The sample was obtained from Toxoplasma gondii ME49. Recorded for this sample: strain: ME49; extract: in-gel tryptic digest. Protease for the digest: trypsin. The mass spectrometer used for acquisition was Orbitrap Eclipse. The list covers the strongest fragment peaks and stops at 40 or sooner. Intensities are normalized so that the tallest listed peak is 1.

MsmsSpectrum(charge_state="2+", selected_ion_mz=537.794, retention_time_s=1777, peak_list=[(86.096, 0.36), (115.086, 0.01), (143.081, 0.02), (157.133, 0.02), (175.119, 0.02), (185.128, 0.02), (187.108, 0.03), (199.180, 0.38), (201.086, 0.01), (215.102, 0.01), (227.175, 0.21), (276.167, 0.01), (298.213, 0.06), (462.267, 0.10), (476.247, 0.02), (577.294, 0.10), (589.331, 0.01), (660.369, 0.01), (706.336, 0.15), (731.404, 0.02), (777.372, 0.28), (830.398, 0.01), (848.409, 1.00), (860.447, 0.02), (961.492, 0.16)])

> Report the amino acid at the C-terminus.
Arginine (R)

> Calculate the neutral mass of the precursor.
1073.573 Da; that is (m/z − 1.00728) times 2.

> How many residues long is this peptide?
10 amino acid residues.

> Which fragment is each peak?
y1 +R = 175.119 | y2 +T = 276.167 | y4 +SV = 462.267 | y5 +D = 577.294 | y6 +E = 706.336 | y7 +A = 777.372 | y8 +A = 848.409 | y9 +L = 961.492 | b2 +IL = 227.175 | b3 +A = 298.213 | y8-H2O = 830.398 | a2 = 199.180 | int AA-CO = 115.086 | int AA = 143.081 | int LA-CO = 157.133 | int LA = 185.128 | int SV = 187.108 | int AE = 201.086 | imm(L/I) = 86.096

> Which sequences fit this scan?
#1 ILAAEDSVTR (99%)

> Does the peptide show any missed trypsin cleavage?
Zero missed sites.

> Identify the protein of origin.
Cytochrome p450 superfamily protein (TGME49_315770, S8EQL7), residues 337 to 346.